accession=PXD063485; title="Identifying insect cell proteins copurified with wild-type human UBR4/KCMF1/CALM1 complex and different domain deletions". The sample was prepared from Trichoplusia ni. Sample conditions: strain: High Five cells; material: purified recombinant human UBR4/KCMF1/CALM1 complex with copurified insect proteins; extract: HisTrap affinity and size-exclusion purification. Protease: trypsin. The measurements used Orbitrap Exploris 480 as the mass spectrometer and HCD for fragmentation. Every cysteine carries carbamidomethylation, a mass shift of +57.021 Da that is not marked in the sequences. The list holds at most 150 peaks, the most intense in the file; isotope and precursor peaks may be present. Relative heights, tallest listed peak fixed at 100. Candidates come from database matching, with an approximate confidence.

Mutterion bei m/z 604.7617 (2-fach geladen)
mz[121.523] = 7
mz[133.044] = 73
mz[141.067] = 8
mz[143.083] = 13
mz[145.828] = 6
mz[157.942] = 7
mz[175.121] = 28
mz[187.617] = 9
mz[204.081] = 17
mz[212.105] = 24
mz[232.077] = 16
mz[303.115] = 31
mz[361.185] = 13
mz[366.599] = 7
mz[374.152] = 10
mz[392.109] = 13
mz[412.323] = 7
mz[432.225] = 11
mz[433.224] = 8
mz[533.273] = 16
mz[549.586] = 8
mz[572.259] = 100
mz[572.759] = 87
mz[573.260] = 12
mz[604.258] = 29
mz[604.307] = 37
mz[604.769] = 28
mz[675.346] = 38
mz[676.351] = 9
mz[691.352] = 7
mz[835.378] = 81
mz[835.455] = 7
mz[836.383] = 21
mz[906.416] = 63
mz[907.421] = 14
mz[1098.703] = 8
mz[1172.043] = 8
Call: AACACAATAGER
How sure: 0.99
Could also be: none close
Elemental formula: C45H77N17O18S2
Theoretical neutral mass: 1207.5074 Da
Matched intensity: 56%
Bond coverage: 8 of 11
From protein: Dynactin subunit 1 (LOC113492373, A0A7E5VBP3)
Stretches of unproven order: G10-E11
Explained peaks: 133.044 [imm. C(cam)]; 143.083 [b2+]; 175.121 [y1+]; 204.081 [int AC-CO]; 232.077 [int AC]; 303.115 [b3+]; 361.185 [y3+]; 374.152 [b4+]; 392.109 [int CAC]; 432.225 [y4+]; 533.273 [y5+]; 604.769 [precursor++]; 675.346 [y7+]; 676.351 [y7+ isotope]; 835.378 [y8+]; 836.383 [y8+ isotope]; 906.416 [y9+]; 907.421 [y9+ isotope]